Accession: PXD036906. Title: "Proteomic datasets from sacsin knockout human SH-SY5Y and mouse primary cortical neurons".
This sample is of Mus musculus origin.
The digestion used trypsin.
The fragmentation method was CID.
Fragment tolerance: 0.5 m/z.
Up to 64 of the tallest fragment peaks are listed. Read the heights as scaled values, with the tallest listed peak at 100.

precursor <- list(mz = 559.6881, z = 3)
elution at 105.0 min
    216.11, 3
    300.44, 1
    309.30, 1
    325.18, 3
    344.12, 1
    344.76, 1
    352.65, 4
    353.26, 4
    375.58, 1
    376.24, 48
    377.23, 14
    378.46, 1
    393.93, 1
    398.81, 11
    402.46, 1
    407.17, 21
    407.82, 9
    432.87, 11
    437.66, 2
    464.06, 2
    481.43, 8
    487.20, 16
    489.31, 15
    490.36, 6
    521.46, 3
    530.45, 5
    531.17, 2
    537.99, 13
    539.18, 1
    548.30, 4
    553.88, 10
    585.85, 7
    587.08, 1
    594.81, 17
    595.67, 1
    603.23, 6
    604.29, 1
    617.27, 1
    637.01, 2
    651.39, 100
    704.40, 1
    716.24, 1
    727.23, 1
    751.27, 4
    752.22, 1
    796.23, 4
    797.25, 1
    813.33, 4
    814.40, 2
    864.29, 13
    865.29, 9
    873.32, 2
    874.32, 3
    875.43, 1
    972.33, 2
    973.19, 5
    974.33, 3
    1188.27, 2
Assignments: y1 +K[+229.1629] (376.24) | y2 +I (489.31) | y3 +N (603.23) | y5 +PL (813.33) | y5(2+) (407.17) | y6(2+) +L (464.06) | b4 (751.27) | b5 +L (864.29) | b5(2+) (432.87) | b6(2+) +P (481.43) | b7(2+) +L (537.99) | b8(2+) or y8(2+) (594.81) | b9(2+) or y9(2+) (651.39) | parent-18(3+) (553.88) | y3 M+1 (604.29) | b4 M+1 (752.22) | y5 M+1 (814.40) | b5 M+1 (865.29)
Putative IDs: {"[+229.1629]-FLFNLPLNIK[+229.1629]": "near certain"}
Mods: a TMT 6/10/11-plex tag on the N-terminus and a TMT 6/10/11-plex tag on K10
Elemental formula: C77[13C]8H135N15[15N]2O17
Theoretical neutral mass: 1676.0431 Da
Precursor error: -0.4 ppm
Share of listed intensity explained: 68%
Bond coverage: 6 of 9
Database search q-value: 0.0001
Protein: Exocyst complex component 2 (Exoc2, Q9D4H1)
Protein's organism: Mus musculus
Measured neutral mass: 1676.042 Da
Order taken from the database: F1-N4